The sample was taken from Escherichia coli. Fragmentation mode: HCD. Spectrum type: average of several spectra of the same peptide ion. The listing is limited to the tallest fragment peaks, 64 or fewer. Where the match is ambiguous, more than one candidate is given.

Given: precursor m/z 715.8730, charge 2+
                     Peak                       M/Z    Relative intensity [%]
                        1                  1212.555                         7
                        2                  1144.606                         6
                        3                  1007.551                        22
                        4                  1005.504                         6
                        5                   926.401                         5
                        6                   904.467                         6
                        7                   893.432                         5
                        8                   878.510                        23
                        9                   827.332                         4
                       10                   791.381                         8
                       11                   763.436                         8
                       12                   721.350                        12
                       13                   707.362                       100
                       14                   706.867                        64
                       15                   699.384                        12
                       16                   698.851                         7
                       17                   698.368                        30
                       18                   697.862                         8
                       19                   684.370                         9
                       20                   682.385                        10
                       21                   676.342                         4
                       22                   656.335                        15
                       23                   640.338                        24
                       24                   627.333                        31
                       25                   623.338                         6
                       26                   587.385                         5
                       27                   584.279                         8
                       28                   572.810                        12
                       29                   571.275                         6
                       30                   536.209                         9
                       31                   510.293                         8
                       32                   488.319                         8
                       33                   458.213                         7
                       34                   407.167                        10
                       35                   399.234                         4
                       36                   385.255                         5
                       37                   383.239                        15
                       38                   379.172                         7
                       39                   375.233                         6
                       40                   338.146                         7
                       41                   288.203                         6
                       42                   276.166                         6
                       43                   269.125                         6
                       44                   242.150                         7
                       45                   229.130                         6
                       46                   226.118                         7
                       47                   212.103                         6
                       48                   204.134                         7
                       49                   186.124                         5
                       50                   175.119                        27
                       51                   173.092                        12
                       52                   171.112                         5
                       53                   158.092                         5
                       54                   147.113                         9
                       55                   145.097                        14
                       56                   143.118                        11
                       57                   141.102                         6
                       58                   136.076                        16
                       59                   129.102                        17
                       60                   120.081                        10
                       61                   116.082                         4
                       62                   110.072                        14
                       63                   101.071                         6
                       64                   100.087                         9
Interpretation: QGTHEYQVLVTR
Match confidence: confident, 99%
PTMs: none | Elemental formula: C62H99N19O20 | Calculated monoisotopic mass: 1429.7314 Da | Protein match: Phenylacetic acid degradation protein PaaY (paaY, P77181) | Protein positions: 154-165 | Organism: Escherichia coli
Assigned peaks:
a1: 101.071
imm. H: 110.072
imm. Y: 136.076
a2: 158.092
y1: 175.119
b3-H2O: 269.125
y2: 276.166
y3: 375.233
b4-NH3: 407.167
y4: 488.319
b5-NH3: 536.209
y9^2+: 572.810
y5: 587.385
y10^2+: 623.338
precursor-H2O^2+: 706.867
precursor-NH3^2+: 707.362
b7-NH3: 827.332
y7: 878.510
b8-NH3: 926.401
y8: 1007.551
y9: 1144.606